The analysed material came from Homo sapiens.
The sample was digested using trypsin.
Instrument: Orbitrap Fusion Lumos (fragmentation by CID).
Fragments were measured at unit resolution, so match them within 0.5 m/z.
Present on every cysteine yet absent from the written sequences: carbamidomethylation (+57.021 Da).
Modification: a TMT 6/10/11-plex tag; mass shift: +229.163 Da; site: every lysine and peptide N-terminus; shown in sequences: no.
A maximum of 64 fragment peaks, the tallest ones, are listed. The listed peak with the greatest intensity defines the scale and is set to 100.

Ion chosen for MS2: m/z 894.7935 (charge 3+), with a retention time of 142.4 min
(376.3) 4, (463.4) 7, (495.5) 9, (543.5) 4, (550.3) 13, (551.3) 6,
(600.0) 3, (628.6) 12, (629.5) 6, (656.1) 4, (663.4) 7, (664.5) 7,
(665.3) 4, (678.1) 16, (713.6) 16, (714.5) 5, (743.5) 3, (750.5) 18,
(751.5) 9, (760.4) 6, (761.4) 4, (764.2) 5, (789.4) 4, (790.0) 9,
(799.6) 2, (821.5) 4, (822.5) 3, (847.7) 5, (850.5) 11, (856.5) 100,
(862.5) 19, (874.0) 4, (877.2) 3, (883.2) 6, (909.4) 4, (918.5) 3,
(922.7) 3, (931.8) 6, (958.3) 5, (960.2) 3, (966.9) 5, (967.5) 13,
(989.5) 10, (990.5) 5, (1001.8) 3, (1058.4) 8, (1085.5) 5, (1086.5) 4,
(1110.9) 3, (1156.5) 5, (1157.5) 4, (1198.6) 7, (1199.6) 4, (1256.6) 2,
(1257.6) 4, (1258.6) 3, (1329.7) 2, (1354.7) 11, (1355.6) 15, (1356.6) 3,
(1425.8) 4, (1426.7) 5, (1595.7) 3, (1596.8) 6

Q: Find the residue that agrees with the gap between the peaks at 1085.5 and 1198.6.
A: Gap 113.1: leucine or isoleucine (L/I), residue mass 113.1.

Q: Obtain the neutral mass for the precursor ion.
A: Using (m/z − 1.00728) × 3, the mass is 2681.359 Da.

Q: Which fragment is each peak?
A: 376.3 is y1, 463.4 is y2, 550.3 is y3, 663.4 is y4, 750.5 is y5, 821.5 is y6, 989.5 is y8, 495.5 is y8(2+), 1156.5 is y9, 1257.6 is y10, 799.6 is y14(2+), 760.4 is b6, 1085.5 is b9, 1198.6 is b10, 628.6 is b11(2+), 1354.7 is b12, 678.1 is b12(2+), 1425.8 is b13, 713.6 is b13(2+), 1329.7 is y12-H3PO4, 1595.7 is b15-H3PO4, 862.5 is p-H3PO4(3+), 551.3 is y3 isotope, 751.5 is y5 isotope, 990.5 is y8 isotope, 1086.5 is b9 isotope, 1157.5 is y9 isotope, 1199.6 is b10 isotope, 1258.6 is y10 isotope

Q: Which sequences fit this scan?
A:
#1 AEGDGTPEVLGVATS[Phospho]PAASLSSK, probability 0.98

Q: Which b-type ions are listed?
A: b6, b9, b10, b11, b12 and b13.

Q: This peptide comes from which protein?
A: Homeobox protein SIX6 (SIX6, O95475), residues 207 to 229.